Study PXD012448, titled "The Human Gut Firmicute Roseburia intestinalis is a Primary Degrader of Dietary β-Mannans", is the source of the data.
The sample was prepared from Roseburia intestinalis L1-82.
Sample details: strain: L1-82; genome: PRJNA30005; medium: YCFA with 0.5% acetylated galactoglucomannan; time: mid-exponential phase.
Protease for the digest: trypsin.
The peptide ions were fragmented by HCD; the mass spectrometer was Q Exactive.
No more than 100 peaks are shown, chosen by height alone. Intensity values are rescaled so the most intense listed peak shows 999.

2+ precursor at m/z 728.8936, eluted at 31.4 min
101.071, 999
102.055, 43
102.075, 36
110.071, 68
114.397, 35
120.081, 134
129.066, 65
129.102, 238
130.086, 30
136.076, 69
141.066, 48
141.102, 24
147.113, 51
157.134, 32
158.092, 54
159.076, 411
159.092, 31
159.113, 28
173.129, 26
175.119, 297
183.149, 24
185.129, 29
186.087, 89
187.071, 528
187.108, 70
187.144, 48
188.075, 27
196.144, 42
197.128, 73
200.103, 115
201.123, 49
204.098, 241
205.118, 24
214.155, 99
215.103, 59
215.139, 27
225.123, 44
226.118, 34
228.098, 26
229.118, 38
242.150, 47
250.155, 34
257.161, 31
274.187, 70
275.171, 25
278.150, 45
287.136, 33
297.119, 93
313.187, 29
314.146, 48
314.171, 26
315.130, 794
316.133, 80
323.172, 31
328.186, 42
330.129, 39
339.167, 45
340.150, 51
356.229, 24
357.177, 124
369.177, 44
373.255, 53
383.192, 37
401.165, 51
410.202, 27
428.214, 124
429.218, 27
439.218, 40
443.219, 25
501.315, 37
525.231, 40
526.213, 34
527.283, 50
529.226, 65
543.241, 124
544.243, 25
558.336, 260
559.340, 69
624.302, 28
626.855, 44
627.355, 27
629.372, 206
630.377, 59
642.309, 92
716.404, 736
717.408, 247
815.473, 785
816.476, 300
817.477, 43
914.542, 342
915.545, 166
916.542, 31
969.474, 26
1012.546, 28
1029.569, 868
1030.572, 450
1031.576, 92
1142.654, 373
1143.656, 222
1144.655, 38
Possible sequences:
#1 N(deam)AQIDVVSAGQVVR | 0.95
Modifications: deamidation on N1
Theoretical neutral mass: 1455.7682 Da
Mass error: +3.1 ppm
Explained intensity: 83%
Cleavages seen: 12 of 13
Taxon: Roseburia intestinalis
Neutral mass: 1455.773 Da
Labelled peaks: 101.071 imm. Q, 102.075 imm. Q 13C, 129.066 internal-AG, 158.092 y1-NH3, 159.076 a2, 159.113 internal-VS-CO, 175.119 y1, 186.087 internal-GQ, 187.071 b2, 187.108 internal-VS, 188.075 b2 13C, 200.103 internal-AQ, 201.123 internal-ID-CO, 214.155 internal-QI-CO, 215.103 internal-DV, 229.118 internal-ID, 242.150 internal-QI, 257.161 y2-NH3, 274.187 y2, 287.136 a3, 297.119 b3-H2O, 313.187 internal-AQI, 314.171 internal-DVV, 315.130 b3, 316.133 b3 13C, 328.186 internal-IDV, 356.229 y3-NH3, 357.177 internal-QID, 373.255 y3, 410.202 b4-H2O, 428.214 b4, 429.218 b4 13C, 501.315 y4, 525.231 b5-H2O, 526.213 b5-NH3, 543.241 b5, 544.243 b5 13C, 558.336 y5, 559.340 y5 13C, 624.302 b6-H2O, 626.855 y12-H2O 2+, 627.355 y12-H2O 2+ 13C, 629.372 y6, 630.377 y6 13C, 642.309 b6, 716.404 y7, 717.408 y7 13C, 815.473 y8, 816.476 y8 13C, 817.477 y8 13C2, 914.542 y9, 915.545 y9 13C, 916.542 y9 13C2, 1012.546 y10-NH3, 1029.569 y10, 1030.572 y10 13C, 1031.576 y10 13C2, 1142.654 y11, 1143.656 y11 13C, 1144.655 y11 13C2